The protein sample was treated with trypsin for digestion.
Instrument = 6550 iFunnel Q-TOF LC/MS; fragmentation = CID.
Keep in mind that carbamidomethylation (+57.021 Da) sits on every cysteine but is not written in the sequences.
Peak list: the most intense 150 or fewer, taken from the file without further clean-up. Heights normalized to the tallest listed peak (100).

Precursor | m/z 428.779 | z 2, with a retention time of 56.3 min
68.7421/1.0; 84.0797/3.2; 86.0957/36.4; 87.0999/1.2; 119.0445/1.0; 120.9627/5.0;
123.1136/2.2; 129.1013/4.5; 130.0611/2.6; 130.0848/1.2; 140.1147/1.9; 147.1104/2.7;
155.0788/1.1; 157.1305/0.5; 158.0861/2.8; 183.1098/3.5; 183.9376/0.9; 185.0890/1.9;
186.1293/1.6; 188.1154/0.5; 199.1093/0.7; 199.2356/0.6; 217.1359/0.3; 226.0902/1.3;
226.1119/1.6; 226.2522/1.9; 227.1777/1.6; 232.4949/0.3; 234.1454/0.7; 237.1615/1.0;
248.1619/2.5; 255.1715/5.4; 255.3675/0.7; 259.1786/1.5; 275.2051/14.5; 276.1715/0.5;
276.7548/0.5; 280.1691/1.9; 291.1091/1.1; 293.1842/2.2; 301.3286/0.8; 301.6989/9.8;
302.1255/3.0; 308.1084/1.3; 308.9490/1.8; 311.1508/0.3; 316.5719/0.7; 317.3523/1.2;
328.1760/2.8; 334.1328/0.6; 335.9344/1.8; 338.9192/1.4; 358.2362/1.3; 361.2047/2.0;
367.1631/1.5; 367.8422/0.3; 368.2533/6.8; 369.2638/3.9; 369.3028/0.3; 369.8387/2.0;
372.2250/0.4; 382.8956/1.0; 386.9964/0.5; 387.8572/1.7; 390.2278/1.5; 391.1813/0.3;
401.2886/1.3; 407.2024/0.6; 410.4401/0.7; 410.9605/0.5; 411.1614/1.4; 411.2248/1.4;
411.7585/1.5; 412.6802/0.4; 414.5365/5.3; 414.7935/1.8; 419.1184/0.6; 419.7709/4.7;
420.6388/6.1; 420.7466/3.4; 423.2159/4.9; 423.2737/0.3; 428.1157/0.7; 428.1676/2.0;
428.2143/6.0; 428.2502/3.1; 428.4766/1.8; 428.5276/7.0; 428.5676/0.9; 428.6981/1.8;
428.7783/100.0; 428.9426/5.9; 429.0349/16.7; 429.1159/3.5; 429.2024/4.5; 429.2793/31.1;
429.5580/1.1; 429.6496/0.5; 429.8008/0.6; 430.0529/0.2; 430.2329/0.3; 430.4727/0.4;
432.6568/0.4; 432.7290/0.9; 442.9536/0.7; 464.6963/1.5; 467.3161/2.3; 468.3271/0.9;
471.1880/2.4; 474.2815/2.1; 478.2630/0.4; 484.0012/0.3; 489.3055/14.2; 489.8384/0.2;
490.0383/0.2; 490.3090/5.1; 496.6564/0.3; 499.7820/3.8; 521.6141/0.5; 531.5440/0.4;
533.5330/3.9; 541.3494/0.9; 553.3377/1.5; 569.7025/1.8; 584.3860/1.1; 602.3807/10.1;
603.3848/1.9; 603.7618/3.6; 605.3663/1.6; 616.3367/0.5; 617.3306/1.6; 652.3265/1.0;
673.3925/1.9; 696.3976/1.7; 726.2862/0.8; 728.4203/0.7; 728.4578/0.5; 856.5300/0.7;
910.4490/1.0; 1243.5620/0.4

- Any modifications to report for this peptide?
  Yes, modified as follows: formylation on the N-terminus.

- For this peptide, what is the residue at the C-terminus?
  It is lysine (K).

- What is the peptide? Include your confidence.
  [Formyl]-LLLVDKK (0.85)

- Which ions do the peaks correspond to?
  Imm-K-NH3 84.08
Imm-L/I 86.10
Imm-L/I isotope 87.10
y1-H2O+ 129.10
y1-NH3+ 130.08
y1+ 147.11
a2+ 227.18
b2-H2O+ 237.16
b2+ 255.17
y2+ 275.21
y5-NH3++ 293.18
y5++ 301.70
y6++ 358.24
b3+ 368.25
y3-H2O+ 372.23
y3+ 390.23
prec-H2O++ 419.77
prec++ 428.78
b4+ 467.32
y4+ 489.31
y4+ isotope 490.31
y5-H2O+ 584.39
y5+ 602.38
y5+ isotope 603.38

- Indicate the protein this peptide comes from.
  RuBisCO large subunit-binding protein subunit beta (L484_002945, W9QWD3, Morus notabilis), residues 277 to 283 (not unique: other genes encoding it, 3).